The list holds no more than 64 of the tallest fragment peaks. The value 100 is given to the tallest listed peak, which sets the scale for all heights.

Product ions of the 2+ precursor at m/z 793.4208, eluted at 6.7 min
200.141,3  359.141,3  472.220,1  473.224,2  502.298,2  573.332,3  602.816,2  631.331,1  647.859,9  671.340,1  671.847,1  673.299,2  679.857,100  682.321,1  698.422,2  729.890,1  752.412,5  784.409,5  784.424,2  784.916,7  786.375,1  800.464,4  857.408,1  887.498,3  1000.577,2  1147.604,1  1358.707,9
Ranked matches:
- QVPGGM[Oxidation]ISNLANQLK	99%
Elemental formula: C67H116N20O22S; Calculated monoisotopic mass: 1584.8294 Da; Precursor mass error: -1.5 ppm; Intensity explained: 88%; Bonds covered: 9 of 14; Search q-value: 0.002; Neutral mass: 1584.827 Da; Residues the ladder does not order: Q1-V2, N9-L10, N12-K15
Fragment annotation: 679.857 -> y13++, 1358.707 -> y13, 647.859 -> y13-CH4SO++, 784.916 -> p-NH3++, 800.464 -> y7, 200.141 -> a2, 887.498 -> y8, 573.332 -> y5, 502.298 -> y4, 784.424 -> p-H2O++, 1000.577 -> y9, 602.816 -> y11++, 671.847 -> y13-NH3++ 13C, 671.340 -> y13-NH3++, 682.321 -> b7-NH3, 786.375 -> b8, 472.220 -> internal PGGM[Oxidation]I, 1147.604 -> y10, 631.331 -> y12++

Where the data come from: The sample comes from Pseudomonas putida. Lysates labelled with 10 µM ABP3 or DMSO (37 °C, 2 h), reduced/alkylated, precipitated, streptavidin pull-down, on-bead trypsin digest; EvoSep One 100SPD, 8 cm column, DDA on Bruker timsTOF HT. Sample details: strain: SQ1; material: cell lysate; medium: sulfoquinovose; extract: streptavidin pull-down, on-bead digest. Enzymatic digestion was performed using trypsin. Note that the instrument was Bruker Daltonics timsTOF series.